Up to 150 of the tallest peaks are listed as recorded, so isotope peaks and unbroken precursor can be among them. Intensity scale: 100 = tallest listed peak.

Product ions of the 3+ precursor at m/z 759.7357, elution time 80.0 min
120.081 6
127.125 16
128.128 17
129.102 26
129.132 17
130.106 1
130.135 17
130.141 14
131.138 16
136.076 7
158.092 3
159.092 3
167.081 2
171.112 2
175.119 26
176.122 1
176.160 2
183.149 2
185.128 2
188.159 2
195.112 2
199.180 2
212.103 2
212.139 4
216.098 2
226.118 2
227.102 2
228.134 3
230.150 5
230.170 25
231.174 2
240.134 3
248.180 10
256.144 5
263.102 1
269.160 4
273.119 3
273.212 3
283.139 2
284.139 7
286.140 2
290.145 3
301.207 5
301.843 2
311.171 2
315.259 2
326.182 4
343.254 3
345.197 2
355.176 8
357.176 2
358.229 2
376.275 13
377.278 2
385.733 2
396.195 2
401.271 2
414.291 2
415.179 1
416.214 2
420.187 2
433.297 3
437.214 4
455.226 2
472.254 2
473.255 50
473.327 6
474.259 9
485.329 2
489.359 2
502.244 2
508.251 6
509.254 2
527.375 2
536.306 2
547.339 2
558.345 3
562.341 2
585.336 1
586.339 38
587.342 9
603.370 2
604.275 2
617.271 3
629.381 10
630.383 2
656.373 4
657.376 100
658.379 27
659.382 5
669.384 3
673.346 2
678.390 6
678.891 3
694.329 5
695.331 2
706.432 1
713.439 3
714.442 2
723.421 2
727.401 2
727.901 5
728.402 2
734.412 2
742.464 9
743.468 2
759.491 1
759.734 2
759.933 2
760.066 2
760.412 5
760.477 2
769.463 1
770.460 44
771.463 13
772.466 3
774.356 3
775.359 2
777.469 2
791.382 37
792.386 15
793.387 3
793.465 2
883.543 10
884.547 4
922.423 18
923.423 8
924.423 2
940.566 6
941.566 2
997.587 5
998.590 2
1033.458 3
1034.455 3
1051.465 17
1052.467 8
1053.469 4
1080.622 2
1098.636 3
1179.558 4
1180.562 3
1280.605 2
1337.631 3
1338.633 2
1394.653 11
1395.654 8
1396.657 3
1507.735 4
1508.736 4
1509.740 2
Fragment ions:
* 175.12 = y1
* 290.15 = y2
* 437.21 = y3
* 508.25 = y4
* 694.33 = y5
* 791.38 = y6
* 396.20 = y6++
* 922.42 = y7
* 1051.47 = y8
* 357.18 = b4
* 678.39 = b12++
* 158.09 = y1-NH3
* 273.12 = y2-NH3
* 420.19 = y3-NH3
* 774.36 = y6-NH3
* 1033.46 = y8-H2O
* 669.38 = b12-H2O++
* 216.10 = a3
* 759.73 = precursor+++
* 228.13 = int. LGG
* 286.14 = int. GDI
* 355.18 = int. PWA
* 415.18 = int. MPW
* 502.24 = int. PWAF
* 617.27 = int. PWAFD
* 120.08 = imm F
* 159.09 = imm W
* 230.17 = intact tag
* 127.13 = tag reporter
* 128.13 = tag reporter
* 129.13 = tag reporter
* 130.14 = tag reporter
* 130.14 = tag reporter
* 131.14 = tag reporter
* 176.12 = y1 isotope
* 231.17 = intact tag isotope
* 509.25 = y4 isotope
* 678.89 = b12++ isotope
* 695.33 = y5 isotope
* 760.07 = precursor+++ isotope
* 775.36 = y6-NH3 isotope
* 792.39 = y6 isotope
* 793.39 = y6 2nd isotope
* 923.42 = y7 isotope
* 924.42 = y7 2nd isotope
* 1034.46 = y8-H2O isotope
* 1052.47 = y8 isotope
* 1053.47 = y8 2nd isotope
Putative peptide: AGDIAILGGTK[TMT6plex]EMPWAFDR (very high)
Modified residues: a TMT 6/10/11-plex tag on K11
Calculated mass: 2276.1826 Da
Matched intensity: 36%
Precursor neutral mass: 2276.185 Da

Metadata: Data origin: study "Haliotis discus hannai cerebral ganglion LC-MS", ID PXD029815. Sampled organism(s): Haliotis discus hannai. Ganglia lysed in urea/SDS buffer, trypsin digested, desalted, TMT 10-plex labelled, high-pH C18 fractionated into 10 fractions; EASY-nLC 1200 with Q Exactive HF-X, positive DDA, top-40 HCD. Conditions of this sample: run type: fraction series; material: cerebral ganglion; time of day: 00:00 (group D) and 12:00 (group L) mixed in TMT set. Enzyme: trypsin. Precursor fragmentation: HCD.